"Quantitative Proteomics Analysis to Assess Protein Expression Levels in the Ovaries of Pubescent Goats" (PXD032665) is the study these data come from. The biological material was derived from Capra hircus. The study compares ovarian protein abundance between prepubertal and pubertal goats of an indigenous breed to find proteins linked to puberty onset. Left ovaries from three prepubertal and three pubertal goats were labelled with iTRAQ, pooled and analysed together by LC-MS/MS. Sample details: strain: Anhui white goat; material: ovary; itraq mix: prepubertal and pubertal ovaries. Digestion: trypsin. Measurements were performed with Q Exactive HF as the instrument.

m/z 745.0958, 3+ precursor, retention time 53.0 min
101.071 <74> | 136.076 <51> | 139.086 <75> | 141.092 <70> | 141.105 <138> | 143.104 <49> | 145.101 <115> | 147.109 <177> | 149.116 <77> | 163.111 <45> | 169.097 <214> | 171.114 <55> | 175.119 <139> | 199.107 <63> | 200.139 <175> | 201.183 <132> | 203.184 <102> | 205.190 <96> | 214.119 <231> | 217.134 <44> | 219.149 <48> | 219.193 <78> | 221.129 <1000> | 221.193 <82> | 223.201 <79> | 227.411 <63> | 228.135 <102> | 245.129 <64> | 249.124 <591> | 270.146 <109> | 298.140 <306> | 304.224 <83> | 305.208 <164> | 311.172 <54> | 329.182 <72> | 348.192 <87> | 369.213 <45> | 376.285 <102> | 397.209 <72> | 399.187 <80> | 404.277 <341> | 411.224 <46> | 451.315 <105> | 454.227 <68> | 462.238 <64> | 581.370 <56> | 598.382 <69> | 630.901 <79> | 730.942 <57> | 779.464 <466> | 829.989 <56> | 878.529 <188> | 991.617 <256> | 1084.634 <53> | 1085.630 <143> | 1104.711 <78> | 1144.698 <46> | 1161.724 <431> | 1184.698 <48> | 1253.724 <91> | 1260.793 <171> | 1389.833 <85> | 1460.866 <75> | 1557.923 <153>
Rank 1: TFVNITPAEVGILVGK[+304.2054]DR - 0.99
Theoretical neutral mass: 2232.2785 Da; Precursor mass error: -5.8 ppm; Share of listed intensity explained: 66%; Measured neutral mass: 2232.266 Da; Residues whose order the peaks leave open: T1-F2, G15-D17
Annotated peaks:
101.071 <74> <unassigned> | 136.076 <51> <unassigned> | 139.086 <75> <unassigned> | 141.092 <70> <unassigned> | 141.105 <138> <unassigned> | 143.104 <49> <unassigned> | 145.101 <115> <unassigned> | 147.109 <177> <unassigned> | 149.116 <77> <unassigned> | 163.111 <45> <unassigned> | 169.097 <214> <PA internal> | 171.114 <55> <GI internal> | 175.119 <139> <y1> | 199.107 <63> <TP internal> | 200.139 <175> <NI-CO internal> | 201.183 <132> <unassigned> | 203.184 <102> <unassigned> | 205.190 <96> <unassigned> | 214.119 <231> <VN internal> | 217.134 <44> <unassigned> | 219.149 <48> <unassigned> | 219.193 <78> <unassigned> | 221.129 <1000> <a2> | 221.193 <82> <unassigned> | 223.201 <79> <unassigned> | 227.411 <63> <unassigned> | 228.135 <102> <NI internal> | 245.129 <64> <unassigned> | 249.124 <591> <b2> | 270.146 <109> <TPA internal> | 298.140 <306> <PAE internal> | 304.224 <83> <unassigned> | 305.208 <164> <unassigned> | 311.172 <54> <NIT-H2O internal> | 329.182 <72> <NIT internal> | 348.192 <87> <b3> | 369.213 <45> <unassigned> | 376.285 <102> <unassigned> | 397.209 <72> <PAEV internal> | 399.187 <80> <TPAE internal> | 404.277 <341> <unassigned> | 411.224 <46> <unassigned> | 451.315 <105> <unassigned> | 454.227 <68> <PAEVG internal> | 462.238 <64> <b4> | 581.370 <56> <y8^2> | 598.382 <69> <unassigned> | 630.901 <79> <y9^2> | 730.942 <57> <y11^2> | 779.464 <466> <y4> | 829.989 <56> <y13^2> | 878.529 <188> <y5> | 991.617 <256> <y6> | 1084.634 <53> <unassigned> | 1085.630 <143> <unassigned> | 1104.711 <78> <y7> | 1144.698 <46> <y8-NH3> | 1161.724 <431> <y8> | 1184.698 <48> <unassigned> | 1253.724 <91> <unassigned> | 1260.793 <171> <y9> | 1389.833 <85> <y10> | 1460.866 <75> <y11> | 1557.923 <153> <y12>